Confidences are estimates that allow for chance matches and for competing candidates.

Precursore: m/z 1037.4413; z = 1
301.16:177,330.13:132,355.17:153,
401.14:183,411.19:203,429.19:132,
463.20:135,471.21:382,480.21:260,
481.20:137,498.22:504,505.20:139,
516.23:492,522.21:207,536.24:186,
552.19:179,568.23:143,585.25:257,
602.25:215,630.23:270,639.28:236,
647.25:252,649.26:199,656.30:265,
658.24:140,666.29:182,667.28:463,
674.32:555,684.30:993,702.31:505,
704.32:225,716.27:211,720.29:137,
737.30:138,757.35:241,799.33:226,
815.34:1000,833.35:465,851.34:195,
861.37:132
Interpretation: SVNAGSWMW
Estimated confidence: near certain, 99%
Monoisotopic mass: 1036.4437 Da
Error: -9.3 ppm
Share of listed intensity explained: 43%
Backbone bonds with an ion: 5 of 8
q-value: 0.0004
Source protein: Cryptochrome-2 (CRY2, Q49AN0)
Residues: 410-418
Organism: Homo sapiens
Measured neutral mass: 1036.434 Da
Labelled peaks: 815.34 is b8-18, 684.30 is b7-18, 674.32 is a7, 702.31 is b7, 516.23 is b6, 833.35 is b8, 522.21 is y3, 411.19 is b5-18, 851.34 is y7, 737.30 is y6, 330.13 is int NAGS

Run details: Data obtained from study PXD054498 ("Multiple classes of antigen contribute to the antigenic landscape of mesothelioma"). The analysed material came from Homo sapiens. Recorded for this sample: material: pleural effusion cells; clinical group: epithelioid malignant pleural mesothelioma; extract: HLA class I peptides (W6/32 immunoprecipitation). Protease digestion: not performed. Data acquired on Bruker Daltonics timsTOF series.